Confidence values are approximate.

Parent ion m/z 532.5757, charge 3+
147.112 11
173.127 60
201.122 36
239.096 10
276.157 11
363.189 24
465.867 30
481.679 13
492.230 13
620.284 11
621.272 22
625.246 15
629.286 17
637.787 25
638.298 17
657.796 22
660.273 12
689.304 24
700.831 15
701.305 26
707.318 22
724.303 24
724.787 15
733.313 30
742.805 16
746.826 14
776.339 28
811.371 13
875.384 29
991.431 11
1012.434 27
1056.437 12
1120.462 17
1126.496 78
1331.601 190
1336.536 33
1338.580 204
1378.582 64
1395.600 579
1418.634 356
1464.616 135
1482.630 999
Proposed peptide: ISGPDNHVM(+15.99)HESEK (prob. 0.99)
Mods: oxidation on M9; Formula: C65H102N20O25S; Calculated monoisotopic mass: 1594.7046 Da; Protein's organism: Drosophila melanogaster; Precursor neutral mass: 1594.705 Da
Ions assigned: 147.112 [y1]; 173.127 [a2]; 201.122 [b2]; 276.157 [y2]; 363.189 [y3]; 465.867 [y12+++]; 492.230 [y4]; 621.272 [y10++]; 629.286 [y5]; 689.304 [y12-H2O++]; 733.313 [y13-NH3++]; 776.339 [y6]; 875.384 [y7]; 1012.434 [y8]; 1126.496 [y9]; 1331.601 [y12-CH4SO]; 1338.580 [y11]; 1378.582 [y12-NH3]; 1395.600 [y12]; 1418.634 [y13-CH4SO]; 1464.616 [y13-H2O]; 1482.630 [y13]

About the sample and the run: Sample species: Drosophila melanogaster. Sample details: strain: S2 cells; material: nuclear extract; extract: immunoprecipitation eluate. Cleaved with trypsin. Spectra from Orbitrap Fusion Lumos.